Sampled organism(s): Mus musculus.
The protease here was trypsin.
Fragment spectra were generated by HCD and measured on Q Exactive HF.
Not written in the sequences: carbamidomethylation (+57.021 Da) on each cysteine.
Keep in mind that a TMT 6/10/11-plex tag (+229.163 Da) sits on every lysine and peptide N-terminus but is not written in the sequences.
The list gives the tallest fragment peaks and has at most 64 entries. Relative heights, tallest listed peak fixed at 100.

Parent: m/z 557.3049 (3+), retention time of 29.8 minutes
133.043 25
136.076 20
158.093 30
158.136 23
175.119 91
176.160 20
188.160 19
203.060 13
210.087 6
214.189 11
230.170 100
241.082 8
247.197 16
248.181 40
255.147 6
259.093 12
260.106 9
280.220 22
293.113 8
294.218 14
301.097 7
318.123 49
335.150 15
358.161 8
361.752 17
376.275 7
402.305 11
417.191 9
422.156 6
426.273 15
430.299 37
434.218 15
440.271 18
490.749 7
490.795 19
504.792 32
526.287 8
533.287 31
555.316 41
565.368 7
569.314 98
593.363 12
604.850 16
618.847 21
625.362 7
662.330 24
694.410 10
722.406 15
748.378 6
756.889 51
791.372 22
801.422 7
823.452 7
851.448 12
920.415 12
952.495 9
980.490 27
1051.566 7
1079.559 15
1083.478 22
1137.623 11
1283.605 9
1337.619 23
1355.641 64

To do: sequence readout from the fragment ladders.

Taking the precursor at m/z 557.3049 with its charge of 3+, we get a neutral mass of 1668.893 Da.

y fragments, read from the C-terminus, starting with one water and one proton (19.018):
y1 175.119: +156.101 = R
y2 335.150: +160.031 = C(+57.02)
y3 434.218: +99.068 = V
y4 533.287: +99.069 = V
y5 662.330: +129.043 = E
y6 791.372: +129.042 = E
y7 920.415: +129.043 = E
y8 1083.478: +163.063 = Y
Interval from the last y ion to the full peptide (MH+): 586.42 = K(+229.16) with the terminal +229.16

Calculated mass 1668.891 Da; matched peptide KYEEEVVCR.

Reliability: 99%
Peak annotations: immonium C(cam) (133.043) | immonium Y (136.076) | y1-NH3 (158.093) | y1 (175.119) | tag ion (230.170) | b1 2+ (294.218) | y2-NH3 (318.123) | y2 (335.150) | internal-EEV (358.161) | y3-NH3 (417.191) | internal-YEE (422.156) | y3 (434.218) | b3 2+ (440.271) | b4 2+ (504.792) | y4 (533.287) | b5 2+ (569.314) | b6 2+ (618.847) | y5 (662.330) | y6 (791.372) | y7 (920.415) | y8 (1083.478) | b5 (1137.623)